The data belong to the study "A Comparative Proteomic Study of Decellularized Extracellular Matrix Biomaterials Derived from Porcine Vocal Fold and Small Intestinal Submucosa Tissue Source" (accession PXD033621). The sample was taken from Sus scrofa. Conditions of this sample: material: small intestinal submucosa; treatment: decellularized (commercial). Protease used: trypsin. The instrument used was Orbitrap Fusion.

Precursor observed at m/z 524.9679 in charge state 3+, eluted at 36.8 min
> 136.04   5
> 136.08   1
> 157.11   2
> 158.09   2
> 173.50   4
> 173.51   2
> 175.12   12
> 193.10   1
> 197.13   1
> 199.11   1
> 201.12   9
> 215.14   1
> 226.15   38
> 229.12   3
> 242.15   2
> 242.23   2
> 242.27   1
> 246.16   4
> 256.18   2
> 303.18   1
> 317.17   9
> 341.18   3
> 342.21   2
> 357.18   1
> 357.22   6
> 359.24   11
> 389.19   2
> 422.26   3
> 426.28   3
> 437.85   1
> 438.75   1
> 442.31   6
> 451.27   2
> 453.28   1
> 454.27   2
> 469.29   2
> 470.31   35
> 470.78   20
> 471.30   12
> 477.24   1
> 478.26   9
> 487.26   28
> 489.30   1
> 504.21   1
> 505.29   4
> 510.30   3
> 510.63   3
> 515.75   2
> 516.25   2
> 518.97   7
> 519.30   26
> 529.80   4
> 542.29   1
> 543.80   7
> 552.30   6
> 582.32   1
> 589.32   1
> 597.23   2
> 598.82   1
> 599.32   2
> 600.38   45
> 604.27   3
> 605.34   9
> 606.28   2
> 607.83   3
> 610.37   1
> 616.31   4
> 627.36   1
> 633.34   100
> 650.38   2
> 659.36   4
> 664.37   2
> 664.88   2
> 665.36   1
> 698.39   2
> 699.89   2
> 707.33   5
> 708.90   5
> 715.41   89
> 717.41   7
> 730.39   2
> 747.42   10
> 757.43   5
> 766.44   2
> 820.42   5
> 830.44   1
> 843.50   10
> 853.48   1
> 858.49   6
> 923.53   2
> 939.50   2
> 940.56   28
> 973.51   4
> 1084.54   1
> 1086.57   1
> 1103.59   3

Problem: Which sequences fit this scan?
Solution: RVTIM[+31.9898]PKDIQLAR [90%]

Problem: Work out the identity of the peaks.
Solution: [(633.34, "b5"), (715.41, "y6"), (600.38, "y5"), (226.15, "PK internal"), (470.31, "b4"), (487.26, "b8(2+)"), (940.56, "y8"), (519.30, "p-NH3(3+)"), (470.78, "y8(2+)"), (175.12, "y1"), (359.24, "y3"), (843.50, "y7"), (317.17, "b5(2+)"), (605.34, "a5"), (478.26, "b8-H2O(2+)"), (201.12, "VT internal"), (543.80, "b9(2+)"), (518.97, "p-H2O(3+)"), (357.22, "b3"), (858.49, "b7"), (552.30, "y9(2+)"), (442.31, "a4"), (708.90, "y12(2+)"), (246.16, "y2"), (616.31, "b5-NH3"), (659.36, "y11(2+)"), (973.51, "b8"), (341.18, "PKD internal"), (422.26, "y7(2+)"), (1103.59, "y9"), (607.83, "b10(2+)"), (229.12, "DI internal"), (699.89, "b12(2+)"), (664.88, "b11(2+) iso1"), (698.39, "y6-NH3"), (389.19, "M[+31.9898]PK internal"), (664.37, "b11(2+)"), (158.09, "y1-NH3"), (157.11, "y1-H2O"), (454.27, "PKDI internal"), (923.53, "y8-NH3"), (599.32, "b10-NH3(2+)"), (242.15, "IQ internal"), (730.39, "b6"), (342.21, "y3-NH3"), (256.18, "b2"), (469.29, "y4-H2O"), (453.28, "b4-NH3"), (357.18, "DIQ internal"), (215.14, "TI internal"), (197.13, "TI-H2O internal"), (598.82, "b10-H2O(2+)"), (1086.57, "y9-NH3"), (582.32, "PKDIQ internal"), (504.21, "M[+31.9898]PKD internal")]

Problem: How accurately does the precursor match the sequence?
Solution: Calc. m/z 524.9679, error +0.1 ppm.

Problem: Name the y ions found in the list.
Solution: y1, y2, y3, y5, y6, y7, y8, y9, y11 and y12.

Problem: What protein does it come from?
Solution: Histone H3.3 (H3-3A, Q71LE2), residues 117 to 129 (other genes whose proteins hold it: 25).